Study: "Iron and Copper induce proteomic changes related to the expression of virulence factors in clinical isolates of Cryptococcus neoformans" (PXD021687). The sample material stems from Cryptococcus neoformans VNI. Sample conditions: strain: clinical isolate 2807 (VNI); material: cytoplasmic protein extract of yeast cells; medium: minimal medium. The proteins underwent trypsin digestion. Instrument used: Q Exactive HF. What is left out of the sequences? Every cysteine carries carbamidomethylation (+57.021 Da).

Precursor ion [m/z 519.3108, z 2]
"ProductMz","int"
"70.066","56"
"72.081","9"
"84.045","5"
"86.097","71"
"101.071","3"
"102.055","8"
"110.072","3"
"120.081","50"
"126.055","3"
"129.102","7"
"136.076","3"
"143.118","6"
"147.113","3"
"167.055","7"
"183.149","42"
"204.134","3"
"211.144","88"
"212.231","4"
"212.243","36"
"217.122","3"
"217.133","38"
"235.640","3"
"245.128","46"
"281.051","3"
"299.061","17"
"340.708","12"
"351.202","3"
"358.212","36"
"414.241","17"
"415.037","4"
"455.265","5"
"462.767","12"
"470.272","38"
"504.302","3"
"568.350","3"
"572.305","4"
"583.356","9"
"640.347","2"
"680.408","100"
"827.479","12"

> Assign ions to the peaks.
- 70.07: Imm-P
- 86.10: Imm-L/I
- 120.08: Imm-F
- 183.15: a2
- 211.14: b2
- 217.13: int. PF-CO
- 235.64: y4++
- 245.13: int. PF
- 340.71: y6++
- 358.21: b3
- 414.24: y7++
- 455.27: b4
- 462.77: y8++
- 470.27: y4
- 568.35: b5
- 583.36: y5
- 680.41: y6
- 827.48: y7

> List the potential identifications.
LPFPLPTPR (0.99)

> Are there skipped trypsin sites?
None.

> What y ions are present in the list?
y4, y5, y6, y7 and y8.

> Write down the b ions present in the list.
b2, b3, b4 and b5.

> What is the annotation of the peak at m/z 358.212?
mz=358.212; ion=b3; description=the first 3 residues (LPF), charge 1+